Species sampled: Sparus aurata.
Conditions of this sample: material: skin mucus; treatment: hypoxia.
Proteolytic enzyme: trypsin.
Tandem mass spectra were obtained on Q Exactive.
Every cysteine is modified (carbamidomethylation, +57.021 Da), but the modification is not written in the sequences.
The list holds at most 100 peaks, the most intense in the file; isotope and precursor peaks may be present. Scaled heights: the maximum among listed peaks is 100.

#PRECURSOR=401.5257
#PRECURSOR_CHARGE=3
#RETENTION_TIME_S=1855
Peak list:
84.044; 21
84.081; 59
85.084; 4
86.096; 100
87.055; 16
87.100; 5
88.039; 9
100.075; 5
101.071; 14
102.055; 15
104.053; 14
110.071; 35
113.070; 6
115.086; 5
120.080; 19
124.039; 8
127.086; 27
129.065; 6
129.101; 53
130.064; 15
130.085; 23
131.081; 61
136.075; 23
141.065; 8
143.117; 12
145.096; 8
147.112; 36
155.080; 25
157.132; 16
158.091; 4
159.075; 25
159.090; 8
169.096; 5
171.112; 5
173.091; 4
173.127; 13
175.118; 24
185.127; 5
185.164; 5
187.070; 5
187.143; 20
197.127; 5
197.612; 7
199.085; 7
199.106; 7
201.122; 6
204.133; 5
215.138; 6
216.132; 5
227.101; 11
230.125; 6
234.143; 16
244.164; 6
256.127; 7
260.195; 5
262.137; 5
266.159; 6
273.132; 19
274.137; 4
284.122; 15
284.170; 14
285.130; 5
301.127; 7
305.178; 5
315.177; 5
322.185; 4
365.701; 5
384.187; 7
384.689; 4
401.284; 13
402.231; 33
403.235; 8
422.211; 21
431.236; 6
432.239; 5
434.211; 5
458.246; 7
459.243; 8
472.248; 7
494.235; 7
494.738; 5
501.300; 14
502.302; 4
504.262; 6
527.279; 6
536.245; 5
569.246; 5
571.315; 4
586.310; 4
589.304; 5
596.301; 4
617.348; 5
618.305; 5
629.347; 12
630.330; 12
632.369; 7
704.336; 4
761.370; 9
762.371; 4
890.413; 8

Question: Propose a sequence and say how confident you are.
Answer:
  SAGPEMAQFHK, probability 99%

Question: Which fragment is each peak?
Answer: immonium E-H2O = 84.04; immonium K-NH3 = 84.08; immonium K-NH3 iso1 = 85.08; immonium Q = 101.07; immonium E = 102.06; immonium M = 104.05; immonium H = 110.07; immonium F = 120.08; y1-H2O = 129.10; y1-NH3 = 130.09; a2 = 131.08; b2-H2O = 141.07; y1 = 147.11; b2 = 159.08; y2-H2O = 266.16; int GPE = 284.12; y2 = 284.17; y3 = 431.24; y8++ = 494.24; y8++ iso1 = 494.74; y5 = 630.33; y6 = 761.37; y6 iso1 = 762.37; y7 = 890.41